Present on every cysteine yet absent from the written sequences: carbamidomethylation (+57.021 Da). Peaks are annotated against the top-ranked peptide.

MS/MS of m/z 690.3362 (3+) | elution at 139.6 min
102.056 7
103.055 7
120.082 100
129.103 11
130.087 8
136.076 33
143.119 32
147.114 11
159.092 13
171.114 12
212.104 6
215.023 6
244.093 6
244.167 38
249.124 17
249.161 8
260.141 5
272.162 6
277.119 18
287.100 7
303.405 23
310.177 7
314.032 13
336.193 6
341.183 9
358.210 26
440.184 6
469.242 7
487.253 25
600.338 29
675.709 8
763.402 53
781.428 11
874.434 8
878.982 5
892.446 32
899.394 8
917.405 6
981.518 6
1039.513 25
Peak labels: 147.114 -> y1, 244.167 -> y2, 358.210 -> y3, 487.253 -> y4, 600.338 -> y5, 763.402 -> y6, 892.446 -> y7, 1039.513 -> y8, 171.114 -> b2, 272.162 -> b3, 917.405 -> b8, 129.103 -> y1-H2O, 130.087 -> y1-NH3, 341.183 -> y3-NH3, 469.242 -> y4-H2O, 874.434 -> y7-H2O, 899.394 -> b8-H2O, 143.119 -> a2, 212.104 -> NP internal, 244.093 -> NE internal, 249.124 -> FE-CO internal, 277.119 -> FE internal, 440.184 -> FEY internal, 102.056 -> imm E, 120.082 -> imm F, 136.076 -> imm Y, 159.092 -> imm W
What it could be:
#1 GITWNEDTLFEYLENPK	0.99
Molecular formula: C95H137N21O31; Precursor mass error: +3.8 ppm; Matched intensity: 83%; Backbone bonds with an ion: 11 of 16; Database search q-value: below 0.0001; Organism: Drosophila melanogaster; Precursor neutral mass: 2067.987 Da; Residues whose order the peaks leave open: G1-I2, W4-T8

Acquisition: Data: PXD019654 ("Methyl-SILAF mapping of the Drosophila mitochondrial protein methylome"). The sample originates from Drosophila melanogaster. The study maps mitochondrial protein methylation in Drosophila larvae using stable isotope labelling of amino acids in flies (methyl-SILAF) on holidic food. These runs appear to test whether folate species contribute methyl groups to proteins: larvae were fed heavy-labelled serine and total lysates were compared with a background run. Cleavage enzyme: trypsin. Fragmentation used: HCD.